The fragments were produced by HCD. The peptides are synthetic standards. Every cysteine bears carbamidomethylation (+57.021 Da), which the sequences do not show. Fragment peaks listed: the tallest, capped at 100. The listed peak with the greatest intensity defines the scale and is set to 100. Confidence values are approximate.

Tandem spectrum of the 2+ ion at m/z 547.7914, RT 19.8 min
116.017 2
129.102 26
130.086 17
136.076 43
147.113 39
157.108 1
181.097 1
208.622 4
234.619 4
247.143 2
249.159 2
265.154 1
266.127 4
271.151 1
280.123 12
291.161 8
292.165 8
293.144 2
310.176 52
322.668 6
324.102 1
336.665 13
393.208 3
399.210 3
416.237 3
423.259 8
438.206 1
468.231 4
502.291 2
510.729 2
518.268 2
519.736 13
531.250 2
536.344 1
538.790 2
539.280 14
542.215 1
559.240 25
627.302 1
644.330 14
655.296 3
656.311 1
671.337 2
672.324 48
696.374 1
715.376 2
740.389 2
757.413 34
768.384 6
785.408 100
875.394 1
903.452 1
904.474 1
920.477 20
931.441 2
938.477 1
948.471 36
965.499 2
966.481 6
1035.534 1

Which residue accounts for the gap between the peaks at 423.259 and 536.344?
The observed gap, 113.085, agrees with the residue mass of leucine or isoleucine (L/I), 113.084.

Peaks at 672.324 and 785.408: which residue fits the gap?
The separation is 113.084, consistent with leucine or isoleucine (L/I) at residue mass 113.084.

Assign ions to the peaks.
y1 +K at 147.113; y2 +Y at 310.176; y3 +L at 423.259; y4 +L at 536.344; y5 +C at 696.374; y7 +NQ at 938.477; b2 +RN at 271.151; b3 +Q at 399.210; b4 +C at 559.240; b4++ at 280.123; b5 +L at 672.324; b5++ at 336.665; b6 +L at 785.408; b6++ at 393.208; b7 +Y at 948.471; y1-H2O at 129.102; y1-NH3 at 130.086; y2-H2O at 292.165; b4-NH3 at 542.215; b5-NH3 at 655.296; b6-NH3 at 768.384; b7-NH3 at 931.441; a5 at 644.330; a6 at 757.413; a7 at 920.477; prec-H2O++ at 538.790; prec-NH3++ at 539.280; imm(Y) at 136.076

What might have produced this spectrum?
RNQCLLYK (high, 99%)

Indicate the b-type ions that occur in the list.
b2, b3, b4, b5, b6 and b7.

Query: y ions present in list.
y1, y2, y3, y4, y5 and y7.